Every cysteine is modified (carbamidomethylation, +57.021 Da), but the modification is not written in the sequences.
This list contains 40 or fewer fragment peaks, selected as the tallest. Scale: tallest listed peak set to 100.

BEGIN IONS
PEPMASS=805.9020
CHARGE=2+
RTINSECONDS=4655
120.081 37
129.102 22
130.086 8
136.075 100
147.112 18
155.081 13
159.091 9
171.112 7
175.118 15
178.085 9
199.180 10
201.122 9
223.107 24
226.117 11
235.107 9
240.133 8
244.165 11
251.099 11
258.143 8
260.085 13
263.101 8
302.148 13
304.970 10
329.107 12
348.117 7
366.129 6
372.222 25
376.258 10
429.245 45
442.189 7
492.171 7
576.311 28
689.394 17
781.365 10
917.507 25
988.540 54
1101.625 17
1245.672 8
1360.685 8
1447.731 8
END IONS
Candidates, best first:
- YSDGSIALDIFGPQK (prob. 0.99)
Modifications: none; Precursor mass error: -5.8 ppm; Bonds covered: 11 of 14; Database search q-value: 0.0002; Source protein: Tyrosine-protein phosphatase non-receptor type 13 (Ptpn13, Q64512); Protein positions: 339-353; Organism: Mus musculus; Residues the ladder does not order: G4-S5, L8-D9, P13-Q14
Labelled peaks: 147.112 (y1+), 372.222 (y3+), 429.245 (y4+), 576.311 (y5+), 689.394 (y6+), 917.507 (y8+), 988.540 (y9+), 1101.625 (y10+), 1245.672 (y12+), 1360.685 (y13+), 1447.731 (y14+), 251.099 (b2+), 366.129 (b3+), 129.102 (y1-H2O+), 130.086 (y1-NH3+), 258.143 (y2-NH3+), 348.117 (b3-H2O+), 492.171 (b5-H2O+), 223.107 (a2+), 155.081 (internal GP), 201.122 (internal SI), 226.117 (internal PQ), 260.085 (internal SDG), 302.148 (internal FGP), 120.081 (Imm-F), 136.075 (Imm-Y)

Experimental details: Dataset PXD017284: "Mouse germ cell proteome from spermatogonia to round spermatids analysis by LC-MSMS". This sample is of Mus musculus origin. The sample: material: male germ cells; fraction: fraction 3. The digesting enzyme was trypsin. Instrument: Q Exactive HF; fragmentation: HCD.